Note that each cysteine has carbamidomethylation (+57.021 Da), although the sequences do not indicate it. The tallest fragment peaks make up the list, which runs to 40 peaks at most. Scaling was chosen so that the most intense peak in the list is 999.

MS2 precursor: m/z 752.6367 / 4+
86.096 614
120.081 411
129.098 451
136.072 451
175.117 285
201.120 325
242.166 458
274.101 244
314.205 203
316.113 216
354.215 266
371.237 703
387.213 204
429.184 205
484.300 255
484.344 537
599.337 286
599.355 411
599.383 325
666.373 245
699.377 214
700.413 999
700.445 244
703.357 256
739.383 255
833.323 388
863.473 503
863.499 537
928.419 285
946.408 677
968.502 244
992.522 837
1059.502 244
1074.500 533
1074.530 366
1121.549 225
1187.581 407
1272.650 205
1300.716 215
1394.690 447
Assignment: LKPECSTEELLSILSDAEEYTDLPVR (90%)
PTMs: only the fixed ones
Chemical formula: C130H211N31O48S
Bond coverage: 9 of 25
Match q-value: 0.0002
From protein: Activating signal cointegrator 1 complex subunit 3 (ASCC3, Q8N3C0)
Organism: Homo sapiens
Precursor neutral mass: 3006.518 Da
Residues whose order the peaks leave open: L1-E9, L11-A17, D22-L23, P24-V25
Interpreted peaks:
m/z 700.41: y6
m/z 992.52: y8
m/z 371.24: y3
m/z 86.10: immonium L/I
m/z 1074.50: b9
m/z 863.47: y7
m/z 599.36: y5
m/z 1187.58: b10
m/z 928.42: b8-NH3
m/z 175.12: y1
m/z 354.22: y3-NH3
m/z 1121.55: y9

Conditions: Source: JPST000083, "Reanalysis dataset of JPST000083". The sample is from Homo sapiens. Deep proteome profiling of a human induced pluripotent stem cell line by single-shot LC-MS/MS on a two-meter monolithic silica C18 capillary column without prefractionation. there are no experimental groups. The sample: strain: 414C2 induced pluripotent stem cell line; material: cells. Enzymatic digestion was performed using trypsin. The mass spectrometer was TripleTOF 5600.